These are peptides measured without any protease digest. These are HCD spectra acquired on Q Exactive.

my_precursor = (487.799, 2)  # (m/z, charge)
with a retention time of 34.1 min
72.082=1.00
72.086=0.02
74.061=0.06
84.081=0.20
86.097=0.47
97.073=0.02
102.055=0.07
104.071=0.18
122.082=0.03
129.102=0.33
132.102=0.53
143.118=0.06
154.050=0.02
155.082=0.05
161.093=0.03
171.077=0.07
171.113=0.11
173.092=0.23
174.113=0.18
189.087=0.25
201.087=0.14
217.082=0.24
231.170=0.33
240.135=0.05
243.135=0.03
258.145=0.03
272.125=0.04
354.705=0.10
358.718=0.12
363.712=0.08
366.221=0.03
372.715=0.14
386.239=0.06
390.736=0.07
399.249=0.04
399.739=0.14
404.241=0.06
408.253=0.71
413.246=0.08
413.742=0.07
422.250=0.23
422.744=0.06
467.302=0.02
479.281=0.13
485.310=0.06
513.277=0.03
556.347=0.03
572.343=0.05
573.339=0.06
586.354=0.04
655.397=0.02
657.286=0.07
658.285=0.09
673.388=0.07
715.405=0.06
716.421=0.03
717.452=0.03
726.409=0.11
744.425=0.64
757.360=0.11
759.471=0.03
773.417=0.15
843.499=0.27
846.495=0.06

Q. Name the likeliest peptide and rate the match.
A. KEKVSTAVL 0.99

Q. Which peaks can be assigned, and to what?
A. 72.08 = immonium V, 74.06 = immonium T, 84.08 = immonium K-NH3, 86.10 = immonium L/I, 102.06 = immonium E, 132.10 = y1, 143.12 = internal AV-CO, 155.08 = internal TA-H2O, 161.09 = internal ST-CO, 171.08 = internal ST-H2O, 171.11 = internal AV, 173.09 = internal TA, 189.09 = internal ST, 231.17 = y2, 240.14 = b2-H2O, 258.15 = b2, 363.71 = b7-H2O²⁺, 372.72 = b7²⁺, 386.24 = b3, 413.25 = b8-H2O²⁺, 413.74 = b8-NH3²⁺, 422.25 = b8²⁺, 467.30 = b4-H2O, 479.28 = precursor-NH3²⁺, 485.31 = b4, 572.34 = b5, 673.39 = b6, 717.45 = y7, 726.41 = b7-H2O, 744.43 = b7, 843.50 = b8, 846.50 = y8

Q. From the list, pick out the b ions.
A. b2, b3, b4, b5, b6, b7 and b8.